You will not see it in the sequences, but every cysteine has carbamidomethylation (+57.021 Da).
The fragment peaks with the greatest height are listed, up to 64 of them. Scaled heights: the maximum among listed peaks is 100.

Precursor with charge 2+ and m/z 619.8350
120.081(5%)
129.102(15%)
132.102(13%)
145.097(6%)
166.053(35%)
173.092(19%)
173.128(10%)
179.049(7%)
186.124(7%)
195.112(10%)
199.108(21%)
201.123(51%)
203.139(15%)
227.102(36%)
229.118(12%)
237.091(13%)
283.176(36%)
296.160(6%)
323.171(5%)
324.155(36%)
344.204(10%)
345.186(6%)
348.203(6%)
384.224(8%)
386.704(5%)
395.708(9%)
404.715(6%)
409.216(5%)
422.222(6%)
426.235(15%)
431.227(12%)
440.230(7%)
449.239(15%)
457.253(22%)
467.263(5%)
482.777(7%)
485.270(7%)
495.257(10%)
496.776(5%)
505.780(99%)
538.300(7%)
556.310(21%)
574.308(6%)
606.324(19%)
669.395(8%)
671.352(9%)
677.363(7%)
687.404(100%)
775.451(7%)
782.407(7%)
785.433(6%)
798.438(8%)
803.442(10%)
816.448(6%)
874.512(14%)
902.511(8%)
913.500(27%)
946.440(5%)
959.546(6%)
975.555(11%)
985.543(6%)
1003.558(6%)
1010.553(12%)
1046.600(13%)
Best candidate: DLPPEPGKTTAL
Conf.: 0.99
Modified residues: none
Chemical formula: C55H91N13O19
Theoretical neutral mass: 1237.6554 Da
Precursor error: +0.0 ppm
Matched intensity: 65%
Residues the ladder does not order: D1-L2, P6-T10
Assignments:
687.404  y7
505.780  y10²⁺
201.123  a2
227.102  int PE
324.155  int PPE
283.176  int PGK
913.500  y9
457.253  y9²⁺
556.310  int PGKTTA
199.108  int PE-CO
606.324  int PPEPGK
173.092  int TA
203.139  y2
132.102  y1
1010.553  y10
229.118  b2
344.204  y7²⁺
195.112  int PP
669.395  y7-H2O
798.438  y8-H2O
384.224  int PGKT
186.124  int GK
485.270  int PGKTT
145.097  int TA-CO
816.448  y8
496.776  y10-H2O²⁺

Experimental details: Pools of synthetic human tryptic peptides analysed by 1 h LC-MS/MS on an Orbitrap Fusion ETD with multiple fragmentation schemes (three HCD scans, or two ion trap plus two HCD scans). The spectra were recorded with HCD fragmentation. Source: synthetic peptides.